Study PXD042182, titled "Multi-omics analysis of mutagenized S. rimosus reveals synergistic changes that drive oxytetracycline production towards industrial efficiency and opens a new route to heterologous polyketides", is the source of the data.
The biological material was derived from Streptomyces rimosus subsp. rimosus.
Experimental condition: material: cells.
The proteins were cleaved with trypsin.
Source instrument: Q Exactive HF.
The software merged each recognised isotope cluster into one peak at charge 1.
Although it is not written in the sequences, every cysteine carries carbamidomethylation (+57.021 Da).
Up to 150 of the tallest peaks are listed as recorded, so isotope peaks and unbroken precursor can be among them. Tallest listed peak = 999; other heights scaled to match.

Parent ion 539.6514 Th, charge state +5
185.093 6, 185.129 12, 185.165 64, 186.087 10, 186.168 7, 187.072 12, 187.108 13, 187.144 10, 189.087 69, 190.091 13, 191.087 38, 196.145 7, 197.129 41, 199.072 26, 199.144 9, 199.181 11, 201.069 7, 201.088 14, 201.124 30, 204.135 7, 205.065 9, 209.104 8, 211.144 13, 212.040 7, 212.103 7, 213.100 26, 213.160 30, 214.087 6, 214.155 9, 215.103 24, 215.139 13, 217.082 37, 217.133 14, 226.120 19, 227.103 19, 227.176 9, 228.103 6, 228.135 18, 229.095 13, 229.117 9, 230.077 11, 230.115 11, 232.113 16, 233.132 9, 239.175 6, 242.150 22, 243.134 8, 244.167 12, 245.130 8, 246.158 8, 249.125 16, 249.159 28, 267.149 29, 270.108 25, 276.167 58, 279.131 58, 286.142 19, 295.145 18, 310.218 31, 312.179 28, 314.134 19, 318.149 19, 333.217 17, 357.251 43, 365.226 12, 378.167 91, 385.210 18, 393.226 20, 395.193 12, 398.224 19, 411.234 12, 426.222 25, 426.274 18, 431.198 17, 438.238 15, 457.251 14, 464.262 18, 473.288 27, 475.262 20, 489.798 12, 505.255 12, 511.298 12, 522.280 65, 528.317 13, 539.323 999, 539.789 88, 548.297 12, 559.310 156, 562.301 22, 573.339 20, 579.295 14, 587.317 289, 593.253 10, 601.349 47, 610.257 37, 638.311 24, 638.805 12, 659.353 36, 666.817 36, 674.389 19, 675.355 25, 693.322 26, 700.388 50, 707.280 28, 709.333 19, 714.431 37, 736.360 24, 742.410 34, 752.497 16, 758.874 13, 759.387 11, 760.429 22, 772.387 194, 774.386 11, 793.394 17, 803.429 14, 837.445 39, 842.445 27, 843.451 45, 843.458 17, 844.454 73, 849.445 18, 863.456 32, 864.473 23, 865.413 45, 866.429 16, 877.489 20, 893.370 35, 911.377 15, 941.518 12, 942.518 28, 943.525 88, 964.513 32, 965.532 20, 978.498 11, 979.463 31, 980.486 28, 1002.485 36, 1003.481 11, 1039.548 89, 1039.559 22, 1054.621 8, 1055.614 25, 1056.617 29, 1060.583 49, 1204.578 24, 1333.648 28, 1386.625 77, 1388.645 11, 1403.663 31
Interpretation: DTAHGGAVDTADNPFADPGLPPHEHR, low
Precursor neutral mass: 2693.221 Da
Peak assignments:
189.087 a2
190.091 a2 13C
199.072 b2-H2O
217.082 b2
270.108 b3-H2O
312.179 y2
610.257 b7
709.333 b8
772.387 y6
1039.548 y9